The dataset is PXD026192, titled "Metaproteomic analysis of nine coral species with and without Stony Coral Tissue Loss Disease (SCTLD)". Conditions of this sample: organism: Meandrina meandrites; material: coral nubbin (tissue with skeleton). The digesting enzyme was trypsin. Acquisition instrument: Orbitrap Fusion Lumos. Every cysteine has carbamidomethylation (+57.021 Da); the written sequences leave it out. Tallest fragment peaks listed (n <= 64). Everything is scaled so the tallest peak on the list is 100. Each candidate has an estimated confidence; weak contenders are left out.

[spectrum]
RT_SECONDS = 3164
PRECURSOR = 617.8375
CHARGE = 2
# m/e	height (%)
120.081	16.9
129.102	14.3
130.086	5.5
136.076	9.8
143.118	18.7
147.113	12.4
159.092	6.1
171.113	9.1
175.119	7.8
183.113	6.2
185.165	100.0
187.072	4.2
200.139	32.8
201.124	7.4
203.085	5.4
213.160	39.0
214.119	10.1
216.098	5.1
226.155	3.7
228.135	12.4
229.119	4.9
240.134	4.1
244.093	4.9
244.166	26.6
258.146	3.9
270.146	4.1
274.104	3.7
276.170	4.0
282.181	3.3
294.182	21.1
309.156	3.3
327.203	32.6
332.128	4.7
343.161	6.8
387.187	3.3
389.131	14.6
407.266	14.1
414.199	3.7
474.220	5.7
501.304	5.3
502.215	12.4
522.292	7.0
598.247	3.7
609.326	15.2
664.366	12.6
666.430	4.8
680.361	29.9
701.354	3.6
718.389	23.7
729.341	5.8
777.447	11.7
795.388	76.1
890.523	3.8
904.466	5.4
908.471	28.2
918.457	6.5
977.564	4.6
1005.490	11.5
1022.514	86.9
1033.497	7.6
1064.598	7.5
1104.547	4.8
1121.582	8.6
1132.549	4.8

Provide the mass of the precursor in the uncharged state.
The value is 1233.660 Da, the product of (m/z − 1.00728) and 2.

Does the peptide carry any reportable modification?
No modifications to list.

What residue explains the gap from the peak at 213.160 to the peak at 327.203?
Gap of 114.043 observed, consistent with residue mass 114.043 for asparagine (N).

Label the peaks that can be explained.
120.08 (F immonium) | 129.10 (y1-H2O) | 130.09 (y1-NH3) | 147.11 (y1) | 185.17 (a2) | 187.07 (internal-DA) | 200.14 (internal-NI-CO) | 201.12 (internal-ID-CO) | 213.16 (b2) | 214.12 (internal-VN) | 228.14 (internal-NI) | 229.12 (internal-ID) | 274.10 (internal-DAS) | 276.17 (y2-H2O) | 294.18 (y2) | 327.20 (b3) | 343.16 (internal-NID) | 387.19 (internal-IDAS) | 389.13 (internal-DASD) | 407.27 (y3) | 414.20 (internal-NIDA) | 522.29 (y4) | 609.33 (y5) | 680.36 (y6) | 795.39 (y7) | 908.47 (y8) | 1005.49 (y9-NH3) | 1022.51 (y9) | 1104.55 (y10-NH3) | 1121.58 (y10)

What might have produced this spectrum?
{"LVNIDASDIFK": 0.99}
Probably mixed in: GLSSLLYGSIPK, charge 2, m/z 617.86; its peaks: 171.11 (b2) | 244.17 (y2) | 258.15 (b3) | 501.30 (y5) | 664.37 (y6) | 777.45 (y7) | 977.56 (y9) | 1064.60 (y10)